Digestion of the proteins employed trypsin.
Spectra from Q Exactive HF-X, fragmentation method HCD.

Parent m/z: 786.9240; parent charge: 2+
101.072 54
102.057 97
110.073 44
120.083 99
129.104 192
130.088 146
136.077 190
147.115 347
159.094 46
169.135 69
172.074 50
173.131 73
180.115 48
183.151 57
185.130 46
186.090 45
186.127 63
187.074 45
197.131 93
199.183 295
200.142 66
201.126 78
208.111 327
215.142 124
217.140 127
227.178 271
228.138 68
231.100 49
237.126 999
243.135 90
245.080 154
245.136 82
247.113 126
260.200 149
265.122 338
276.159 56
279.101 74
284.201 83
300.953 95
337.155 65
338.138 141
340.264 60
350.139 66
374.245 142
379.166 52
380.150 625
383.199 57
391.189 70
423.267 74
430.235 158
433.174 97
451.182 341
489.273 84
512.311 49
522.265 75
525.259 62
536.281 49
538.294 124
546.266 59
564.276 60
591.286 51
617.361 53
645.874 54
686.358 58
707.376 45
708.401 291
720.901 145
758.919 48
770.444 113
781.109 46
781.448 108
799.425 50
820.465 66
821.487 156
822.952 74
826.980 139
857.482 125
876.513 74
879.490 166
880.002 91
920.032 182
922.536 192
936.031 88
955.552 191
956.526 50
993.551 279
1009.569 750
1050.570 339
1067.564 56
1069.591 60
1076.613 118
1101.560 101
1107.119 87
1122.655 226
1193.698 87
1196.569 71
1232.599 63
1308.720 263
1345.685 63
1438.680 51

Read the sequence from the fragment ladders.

The precursor's neutral mass is 1571.833 Da, given m/z 786.9240 and charge 2+.

y ladder, starting at 19.018 for water plus a proton, read from the C-terminus:
y1 147.115: +128.097 = K
y2 260.200: +113.085 = L/I
y3 423.267: +163.067 = Y
y4 538.294: +115.027 = D
y6 708.401: +170.107 = maybe A + V, or G + L/I; order not shown
y7 821.487: +113.086 = L/I
y8 922.536: +101.049 = T
y9 1009.569: +87.033 = S
y10 1122.655: +113.086 = L/I
y11 1193.698: +71.043 = A
y12 1308.720: +115.022 = perhaps D
Subtract the last y ion from the whole peptide (MH+): 264.12 = maybe T + Y; order not shown

The b series goes from the N-terminus, and its starting value is a proton (1.007):
b2 265.122: +264.115 = maybe T + Y; order not shown
b3 380.150: +115.028 = perhaps D
b5 564.276: +184.126 = maybe A + L/I; order not shown

So far the sequence reads [gap 264.115][gap 115.028]ALSTL[gap 170.107]DYLK, with masses in place of the unread parts. L stands for leucine or isoleucine, which have the same mass.

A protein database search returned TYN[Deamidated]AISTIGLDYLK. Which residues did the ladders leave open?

The gap of 264.115 is TY, calculated 264.111.
The gap of 115.028 is N[Deamidated], calculated 115.027.
The gap of 170.107 is GL, calculated 170.106.
Whole peptide: calculated 1571.808 Da, measured 1571.833.

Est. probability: 0.99
Identified fragments:
- y1-H2O, 129.104
- y1-NH3, 130.088
- imm(Y), 136.077
- y1, 147.115
- IS-CO internal, 173.131
- AI internal, 185.130
- N[Deamidated]A internal, 187.074
- TI-H2O internal, 197.131
- IS internal, 201.126
- TI internal, 215.142
- a2, 237.126
- b2-H2O, 247.113
- y2, 260.200
- b2, 265.122
- YN[Deamidated] internal, 279.101
- IGL internal, 284.201
- YN[Deamidated]A internal, 350.139
- b3, 380.150
- y3, 423.267
- b4-H2O, 433.174
- a5, 536.281
- y4, 538.294
- b5-H2O, 546.266
- b5, 564.276
- y6, 708.401
- y7, 821.487
- y8, 922.536
- y9, 1009.569
- y10, 1122.655
- y11, 1193.698
- y12, 1308.720